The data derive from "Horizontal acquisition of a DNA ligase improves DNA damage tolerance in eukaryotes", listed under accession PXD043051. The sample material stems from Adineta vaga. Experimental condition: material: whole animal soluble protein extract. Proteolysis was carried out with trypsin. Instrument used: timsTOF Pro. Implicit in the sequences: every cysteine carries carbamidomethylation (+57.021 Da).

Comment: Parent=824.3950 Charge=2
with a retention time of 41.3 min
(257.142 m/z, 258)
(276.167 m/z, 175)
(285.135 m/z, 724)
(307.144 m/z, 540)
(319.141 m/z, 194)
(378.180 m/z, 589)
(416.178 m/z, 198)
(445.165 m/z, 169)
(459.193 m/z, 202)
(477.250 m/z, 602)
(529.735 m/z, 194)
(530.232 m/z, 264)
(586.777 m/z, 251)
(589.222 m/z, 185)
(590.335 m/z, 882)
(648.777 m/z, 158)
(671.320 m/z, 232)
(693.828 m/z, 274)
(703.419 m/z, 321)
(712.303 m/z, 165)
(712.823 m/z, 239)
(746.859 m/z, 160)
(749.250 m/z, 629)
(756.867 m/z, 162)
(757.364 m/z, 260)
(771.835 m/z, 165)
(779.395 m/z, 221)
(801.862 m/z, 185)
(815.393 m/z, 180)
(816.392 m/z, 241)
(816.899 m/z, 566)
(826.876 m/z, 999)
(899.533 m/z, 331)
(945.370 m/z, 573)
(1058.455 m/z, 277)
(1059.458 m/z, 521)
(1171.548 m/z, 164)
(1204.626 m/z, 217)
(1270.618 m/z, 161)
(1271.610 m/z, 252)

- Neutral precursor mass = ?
  M = (m/z − 1.00728) × 2 = 1646.775 Da.

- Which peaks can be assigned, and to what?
  y(2) +CK 307.144, y(3) +A 378.180, y(4) +V 477.250, y(5) +L 590.335, y(6) +I 703.419, y(8) +PV 899.533, b(2) +HF 285.135, b(3) +C 445.165, b(5) +GS 589.222, b(6) +C 749.250, b(8) +PV 945.370, b(9) +I 1058.455, b(9)++ 529.735, b(10) +L 1171.548, b(11) +V 1270.618, b(12)++ +A 671.320, y(13)-H2O++ 746.859, a(2) 257.142, parent-H2O++ 815.393, b(11) isotope 1271.610

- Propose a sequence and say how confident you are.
  HFCGSCPVILVACK 99%